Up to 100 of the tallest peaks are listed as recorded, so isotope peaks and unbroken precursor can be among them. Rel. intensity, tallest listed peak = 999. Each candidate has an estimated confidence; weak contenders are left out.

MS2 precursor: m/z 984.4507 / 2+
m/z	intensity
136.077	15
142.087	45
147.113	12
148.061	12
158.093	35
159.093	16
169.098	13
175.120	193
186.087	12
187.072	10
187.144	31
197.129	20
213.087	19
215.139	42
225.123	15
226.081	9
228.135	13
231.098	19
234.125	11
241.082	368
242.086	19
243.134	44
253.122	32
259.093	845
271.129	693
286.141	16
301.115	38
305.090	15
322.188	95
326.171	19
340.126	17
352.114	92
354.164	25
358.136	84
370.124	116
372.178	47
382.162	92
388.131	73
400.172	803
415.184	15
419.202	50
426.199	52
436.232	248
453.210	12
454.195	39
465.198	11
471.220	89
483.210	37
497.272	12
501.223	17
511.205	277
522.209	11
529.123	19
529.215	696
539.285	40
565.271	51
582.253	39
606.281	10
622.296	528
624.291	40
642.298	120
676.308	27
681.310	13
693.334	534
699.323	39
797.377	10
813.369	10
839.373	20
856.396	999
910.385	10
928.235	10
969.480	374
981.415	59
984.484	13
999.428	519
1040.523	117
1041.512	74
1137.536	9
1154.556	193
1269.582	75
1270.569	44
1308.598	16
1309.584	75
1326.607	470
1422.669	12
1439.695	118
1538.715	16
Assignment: (fo)-IEEELGDNAIYAGENFR
Estimated confidence: strong
Formula: C85H126N22O32
Mass error: -2.0 ppm
Cleavages seen: 16 of 16
Protein's organism: Sordaria macrospora
Peak annotations:
mz,ion
136.077,imm. Y
142.087,b(1)
158.093,y(1)-NH3
175.120,y(1)
186.087,int. NA
187.072,int. GE
231.098,int. EE-CO
241.082,int. EE-H2O
242.086,int. EE-H2O 13C
243.134,a(2)
253.122,b(2)-H2O
259.093,int. EE
271.129,b(2)
286.141,int. LGD
301.115,int. DNA
322.188,y(2)
358.136,int. GDNA
372.178,a(3)
382.162,b(3)-H2O
400.172,b(3)
415.184,int. ELGD
419.202,y(3)-NH3
436.232,y(3)
501.223,a(4)
511.205,b(4)-H2O
529.215,b(4)
565.271,y(4)
622.296,y(5)
624.291,b(5)-H2O
642.298,b(5)
676.308,y(6)-NH3
681.310,b(6)-H2O
693.334,y(6)
699.323,b(6)
839.373,y(7)-NH3
856.396,y(7)
910.385,b(8)-H2O
969.480,y(8)
981.415,b(9)-H2O
999.428,b(9)
1040.523,y(9)
1137.536,y(10)-NH3
1154.556,y(10)
1269.582,y(11)
1308.598,y(12)-H2O
1309.584,y(12)-NH3
1326.607,y(12)
1422.669,y(13)-NH3
1439.695,y(13)

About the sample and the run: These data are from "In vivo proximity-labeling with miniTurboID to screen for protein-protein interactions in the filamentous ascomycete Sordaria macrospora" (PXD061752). Derived from Sordaria macrospora. Experimental condition: material: mycelium, biotin affinity-enriched proteins; medium: Biomalt maize medium. The enzyme used for digestion was trypsin. The peptides were measured on Q Exactive HF. Fragment m/z values are singly charged equivalents where a charge could be assigned, and as recorded otherwise.